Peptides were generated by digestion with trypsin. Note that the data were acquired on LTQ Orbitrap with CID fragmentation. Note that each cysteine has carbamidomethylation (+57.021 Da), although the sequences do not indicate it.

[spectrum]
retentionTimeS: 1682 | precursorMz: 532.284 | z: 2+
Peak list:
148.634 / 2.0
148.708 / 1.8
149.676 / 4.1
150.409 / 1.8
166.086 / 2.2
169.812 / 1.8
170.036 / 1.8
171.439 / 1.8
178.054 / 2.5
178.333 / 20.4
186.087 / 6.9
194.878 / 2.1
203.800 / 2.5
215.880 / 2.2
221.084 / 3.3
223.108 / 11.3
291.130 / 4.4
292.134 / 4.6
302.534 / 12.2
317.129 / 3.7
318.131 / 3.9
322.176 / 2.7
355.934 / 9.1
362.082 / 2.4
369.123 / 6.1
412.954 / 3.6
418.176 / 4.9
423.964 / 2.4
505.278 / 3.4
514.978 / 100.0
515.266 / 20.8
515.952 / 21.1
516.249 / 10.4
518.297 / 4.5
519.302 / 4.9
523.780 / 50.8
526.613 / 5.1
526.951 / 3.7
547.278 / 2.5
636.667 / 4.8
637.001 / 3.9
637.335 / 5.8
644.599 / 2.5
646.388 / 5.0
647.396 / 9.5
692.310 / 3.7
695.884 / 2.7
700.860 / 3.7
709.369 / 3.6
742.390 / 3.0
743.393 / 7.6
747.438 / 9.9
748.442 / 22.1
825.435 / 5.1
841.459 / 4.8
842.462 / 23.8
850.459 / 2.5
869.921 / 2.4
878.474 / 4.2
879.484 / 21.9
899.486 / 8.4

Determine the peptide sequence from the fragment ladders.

The precursor appears at m/z 532.284 with charge 2+; its neutral mass is 1062.553 Da.

Reading the y ions from the C-terminus, with water plus a proton (19.018) as the start:
y1 166.086: +147.068 = F
y2 223.108: +57.022 = G
y3 322.176: +99.068 = V
y5 518.297: +196.121 = tentatively P + V, order unknown
y6 646.388: +128.091 = K
y7 747.438: +101.050 = T
y8 878.474: +131.036 = M
Delta mass, final y ion to intact peptide (MH+): 185.09 = tentatively A + N, or G + Q, order unknown

We read the b series from the N-terminus, starting from a proton (1.007):
b2 186.087: +185.080 = tentatively A + N, or G + Q, order unknown
b3 317.129: +131.042 = M
b4 418.176: +101.047 = T
b? 742.390: +324.214 = an unresolved gap
b? 841.459: +99.069 = V
MH+ minus water minus the last b ion: 204.09 = tentatively F + G, order unknown

These steps get as far as (185.080 Da)MTK(196.121 Da)VGF, leaving the gaps open.

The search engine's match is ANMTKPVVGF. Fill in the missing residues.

185.080 = AN (calculated 185.080)
196.121 = PV (calculated 196.121)
Its calculated mass is 1062.553 Da, and the precursor gives 1062.553.

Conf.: 0.99
Peak identities:
m/z 166.086: y1
m/z 223.108: y2
m/z 322.176: y3
m/z 518.297: y5
m/z 646.388: y6
m/z 747.438: y7
m/z 878.474: y8
m/z 186.087: b2
m/z 317.129: b3
m/z 418.176: b4
m/z 742.390: b7
m/z 841.459: b8